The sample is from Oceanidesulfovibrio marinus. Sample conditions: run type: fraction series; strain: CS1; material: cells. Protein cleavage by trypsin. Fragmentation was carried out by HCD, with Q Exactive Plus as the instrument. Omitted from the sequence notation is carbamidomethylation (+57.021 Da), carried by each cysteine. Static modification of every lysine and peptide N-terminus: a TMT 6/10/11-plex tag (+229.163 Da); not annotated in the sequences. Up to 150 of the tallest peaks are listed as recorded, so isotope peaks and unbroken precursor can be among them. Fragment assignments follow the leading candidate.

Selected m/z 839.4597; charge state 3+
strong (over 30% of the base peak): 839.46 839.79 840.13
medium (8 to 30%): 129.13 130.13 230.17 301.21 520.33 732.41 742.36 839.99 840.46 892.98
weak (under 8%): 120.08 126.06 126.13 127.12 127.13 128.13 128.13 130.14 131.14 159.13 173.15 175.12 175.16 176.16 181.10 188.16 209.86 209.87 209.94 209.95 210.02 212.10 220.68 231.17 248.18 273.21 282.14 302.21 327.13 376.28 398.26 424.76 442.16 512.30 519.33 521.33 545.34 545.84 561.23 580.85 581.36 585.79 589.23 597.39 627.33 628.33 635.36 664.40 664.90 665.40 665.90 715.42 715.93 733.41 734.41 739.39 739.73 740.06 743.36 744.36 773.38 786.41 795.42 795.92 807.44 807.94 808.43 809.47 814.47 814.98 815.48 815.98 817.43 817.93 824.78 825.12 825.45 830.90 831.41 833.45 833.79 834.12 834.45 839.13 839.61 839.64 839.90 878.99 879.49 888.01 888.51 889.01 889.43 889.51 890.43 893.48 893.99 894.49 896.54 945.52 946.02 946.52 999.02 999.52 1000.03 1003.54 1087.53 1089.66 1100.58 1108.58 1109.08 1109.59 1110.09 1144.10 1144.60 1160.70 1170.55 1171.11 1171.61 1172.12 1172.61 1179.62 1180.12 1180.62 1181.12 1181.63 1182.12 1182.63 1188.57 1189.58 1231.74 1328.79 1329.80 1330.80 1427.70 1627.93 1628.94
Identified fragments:
y1 +K 376.28
y3 +GS 520.33
y4 +D 635.36
y5 +P 732.41
y6 +K 1089.66
y6^2 545.34
y7 +A 1160.70
y7^2 580.85
y8 +A 1231.74
y9 +P 1328.79
y9^2 664.90
y10^2 +T 715.42
y12 +PT 1627.93
y12^2 814.47
y13^2 +F 888.01
y14^2 +D 945.52
y17^2 +PND 1108.58
y17^3 739.39
b1 +A 301.21
b2 +P 398.26
b3 +N 512.30
b4 +D 627.33
b5 +D 742.36
b6 +F 889.43
b8 +PT 1087.53
b9 +T 1188.57
b12 +PAA 1427.70
b13^2 +K 892.98
b15^2 +PD 999.02
a1 273.21
precursor-H2O^3 833.45
precursor-NH3^3 833.79
precursor^3 839.46
internal PN 212.10
internal PND 327.13
internal PNDD 442.16
internal PNDDF 589.23
internal PAAK 597.39
internal PAAKPD 809.47
imm. F 120.08
tag ion 230.17
tag reporter 126.13
tag reporter 127.12
tag reporter 127.13
tag reporter 128.13
tag reporter 128.13
tag reporter 129.13
tag reporter 130.13
tag reporter 130.14
tag reporter 131.14
tag ion isotope 231.17
b1 isotope 302.21
y3 isotope 521.33
y6^2 isotope 545.84
y7^2 isotope 581.36
b4 isotope 628.33
y9^2 isotope 665.40
y9^2 2nd isotope 665.90
y10^2 isotope 715.93
y5 isotope 733.41
y5 2nd isotope 734.41
y17^3 isotope 739.73
y17^3 2nd isotope 740.06
b5 isotope 743.36
b5 2nd isotope 744.36
y12^2 isotope 814.98
y12^2 2nd isotope 815.48
y12^2 3rd isotope 815.98
precursor-NH3^3 isotope 834.12
precursor-NH3^3 2nd isotope 834.45
precursor^3 isotope 839.79
precursor^3 2nd isotope 840.13
precursor^3 3rd isotope 840.46
y13^2 isotope 888.51
y13^2 2nd isotope 889.01
y13^2 3rd isotope 889.51
b6 isotope 890.43
b13^2 isotope 893.48
b13^2 2nd isotope 893.99
b13^2 3rd isotope 894.49
y14^2 isotope 946.02
y14^2 2nd isotope 946.52
b15^2 isotope 999.52
b15^2 2nd isotope 1000.03
y17^2 isotope 1109.08
y17^2 2nd isotope 1109.59
y17^2 3rd isotope 1110.09
b9 isotope 1189.58
y9 isotope 1329.80
y9 2nd isotope 1330.80
y12 isotope 1628.94
Call: APNDDFPTTPAAKPDGSK
ID confidence: 99%
Molecular formula: C103[13C]12H181N24[15N]3O35 | Calculated mass: 2515.3527 Da | Precursor mass error: +1.8 ppm | Backbone bonds with an ion: 15 of 17 | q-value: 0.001 | Protein match: ABC transporter substrate-binding protein (DQK91_00805, A0A6P1ZPN6) | Precursor neutral mass: 2515.357 Da | Specificity: one end was not made by the enzyme